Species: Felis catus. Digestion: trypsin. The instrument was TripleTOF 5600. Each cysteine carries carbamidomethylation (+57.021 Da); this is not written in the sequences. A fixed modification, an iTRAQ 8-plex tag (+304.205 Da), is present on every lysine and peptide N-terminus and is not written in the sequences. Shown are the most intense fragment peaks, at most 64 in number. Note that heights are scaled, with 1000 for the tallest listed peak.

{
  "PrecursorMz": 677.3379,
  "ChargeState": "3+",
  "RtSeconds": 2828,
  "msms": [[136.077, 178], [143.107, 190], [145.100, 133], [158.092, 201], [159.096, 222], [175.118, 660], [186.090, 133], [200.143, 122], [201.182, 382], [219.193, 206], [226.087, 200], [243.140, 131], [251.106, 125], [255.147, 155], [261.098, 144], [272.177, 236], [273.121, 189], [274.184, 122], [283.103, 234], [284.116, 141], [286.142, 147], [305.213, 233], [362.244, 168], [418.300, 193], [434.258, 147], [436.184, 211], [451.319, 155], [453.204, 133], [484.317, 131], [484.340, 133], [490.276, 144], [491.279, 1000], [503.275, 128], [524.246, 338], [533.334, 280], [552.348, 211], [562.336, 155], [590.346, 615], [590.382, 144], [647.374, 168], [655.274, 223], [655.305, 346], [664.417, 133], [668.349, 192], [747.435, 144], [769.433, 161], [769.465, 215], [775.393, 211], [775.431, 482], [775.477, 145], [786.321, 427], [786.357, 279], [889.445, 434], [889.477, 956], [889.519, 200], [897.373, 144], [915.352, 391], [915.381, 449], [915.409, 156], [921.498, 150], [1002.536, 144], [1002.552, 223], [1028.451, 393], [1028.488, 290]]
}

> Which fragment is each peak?
491.279 b2; 889.477 b6; 175.118 y1; 590.346 b3; 775.431 b5; 915.381 y7; 786.321 y6; 1028.451 y8; 524.246 y4; 305.213 cleaved tag; 1002.552 b7; 436.184 y3-17; 158.092 y1-17; 273.121 y2-17; 136.077 imm. Y; 647.374 b4; 286.142 internal EVG; 747.435 a5; 897.373 y7-18; 453.204 y3

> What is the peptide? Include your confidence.
* GEVGQNLLEMMAYDR - very strong, 99%